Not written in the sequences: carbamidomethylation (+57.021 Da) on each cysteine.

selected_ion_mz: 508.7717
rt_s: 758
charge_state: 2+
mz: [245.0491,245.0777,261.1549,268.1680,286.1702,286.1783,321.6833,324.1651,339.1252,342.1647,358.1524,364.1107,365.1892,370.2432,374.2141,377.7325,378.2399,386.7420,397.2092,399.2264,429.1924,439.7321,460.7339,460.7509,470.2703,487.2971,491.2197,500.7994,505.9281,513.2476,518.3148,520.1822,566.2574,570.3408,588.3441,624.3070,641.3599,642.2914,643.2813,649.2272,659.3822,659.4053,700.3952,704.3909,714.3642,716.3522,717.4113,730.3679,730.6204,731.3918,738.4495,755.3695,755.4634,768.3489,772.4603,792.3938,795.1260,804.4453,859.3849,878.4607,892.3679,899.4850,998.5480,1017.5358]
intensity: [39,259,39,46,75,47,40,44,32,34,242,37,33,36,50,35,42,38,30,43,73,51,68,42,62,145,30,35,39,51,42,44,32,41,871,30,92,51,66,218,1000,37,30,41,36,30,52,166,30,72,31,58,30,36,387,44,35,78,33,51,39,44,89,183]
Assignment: DELATLQAR (confidence 99%)
Calculated mass: 1015.5298 Da | Error: -1.0 ppm | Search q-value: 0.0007 | Source protein: V-type proton ATPase subunit a, vacuolar isoform (VPH1, P32563) | Organism: Saccharomyces cerevisiae | Measured neutral mass: 1015.529 Da | Order taken from the database: D1-E2, Q7-R9
Peak annotations: 374.21 -> y3 | 487.30 -> y4 | 588.34 -> y5 | 659.38 -> y6 | 772.46 -> y7 | 386.74 -> y7++ | 245.08 -> b2 | 429.19 -> b4 | 470.27 -> y4-NH3 | 570.34 -> y5-H2O | 321.68 -> y6-NH3++ | 377.73 -> y7-H2O++

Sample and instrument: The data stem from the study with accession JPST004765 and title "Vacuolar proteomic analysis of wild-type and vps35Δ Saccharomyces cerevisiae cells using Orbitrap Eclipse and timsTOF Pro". Species: Saccharomyces cerevisiae. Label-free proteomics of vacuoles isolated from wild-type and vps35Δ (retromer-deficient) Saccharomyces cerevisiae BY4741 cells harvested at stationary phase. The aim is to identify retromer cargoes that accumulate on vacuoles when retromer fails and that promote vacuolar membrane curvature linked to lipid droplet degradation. Conditions of this sample: strain: BY4741; material: isolated vacuoles; genotype: wild type; time: stationary phase. Peptides were generated by digestion with trypsin.